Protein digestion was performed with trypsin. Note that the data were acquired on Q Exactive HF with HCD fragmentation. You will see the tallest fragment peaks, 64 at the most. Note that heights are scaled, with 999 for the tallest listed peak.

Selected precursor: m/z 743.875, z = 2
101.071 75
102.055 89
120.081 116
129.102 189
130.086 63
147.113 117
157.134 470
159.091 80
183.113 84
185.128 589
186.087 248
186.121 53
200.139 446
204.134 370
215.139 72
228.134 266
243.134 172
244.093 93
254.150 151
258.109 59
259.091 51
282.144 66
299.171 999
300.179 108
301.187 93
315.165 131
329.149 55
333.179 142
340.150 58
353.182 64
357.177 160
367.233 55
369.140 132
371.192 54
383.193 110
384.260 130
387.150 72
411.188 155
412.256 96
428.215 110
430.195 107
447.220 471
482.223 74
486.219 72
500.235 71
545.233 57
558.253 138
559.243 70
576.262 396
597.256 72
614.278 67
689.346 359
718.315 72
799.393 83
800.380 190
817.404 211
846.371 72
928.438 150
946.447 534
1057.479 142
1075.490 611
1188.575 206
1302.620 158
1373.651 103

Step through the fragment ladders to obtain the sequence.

The precursor at m/z 743.875, charge 2+, has a neutral mass of 1485.735 Da.

y ladder, read from the C-terminal end, beginning with water plus a proton (19.018):
y1 147.113: +128.095 = K
y2 204.134: +57.021 = G
y3 333.179: +129.045 = E
y4 447.220: +114.041 = N
y5 576.262: +129.042 = E
y6 689.346: +113.084 = L/I
y7 817.404: +128.058 = Q
y8 946.447: +129.043 = E
y9 1075.490: +129.043 = E
y10 1188.575: +113.085 = L/I
y11 1302.620: +114.045 = N
y12 1373.651: +71.031 = A
From the final y ion to the full peptide (MH+): 113.09 = L/I

For the b series, read from the N-terminus and start from a proton (1.007):
b2 185.128: +184.121 = maybe A + L/I; order not shown
b3 299.171: +114.043 = N
b4 412.256: +113.085 = L/I

IANLEEQLENEGK, calculated mass 1485.731 Da, is the peptide that was matched. The steps do not tell L from I, so the letters chosen there are not shown by the ladders.

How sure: 0.99
Identified fragments: 101.071 = imm(Q), 102.055 = imm(E), 129.102 = y1-18, 130.086 = y1-17, 147.113 = y1, 157.134 = a2, 185.128 = b2, 186.087 = int(AN), 200.139 = int(NL-28), 204.134 = y2, 215.139 = int(LE-28), 228.134 = int(NL), 243.134 = int(LE), 244.093 = int(EN), 258.109 = int(EQ), 259.091 = int(EE), 282.144 = b3-17, 299.171 = b3, 315.165 = y3-18, 333.179 = y3, 353.182 = int(EQL-18), 357.177 = int(NLE), 369.140 = int(EEQ-18), 371.192 = int(EQL), 384.260 = a4, 387.150 = int(EEQ), 412.256 = b4, 428.215 = int(ANLE), 430.195 = y4-17, 447.220 = y4, 486.219 = int(NLEE), 500.235 = int(LEEQ), 558.253 = y5-18, 576.262 = y5, 689.346 = y6, 799.393 = y7-18, 800.380 = y7-17, 817.404 = y7, 928.438 = y8-18, 946.447 = y8, 1057.479 = y9-18, 1075.490 = y9, 1188.575 = y10, 1302.620 = y11, 1373.651 = y12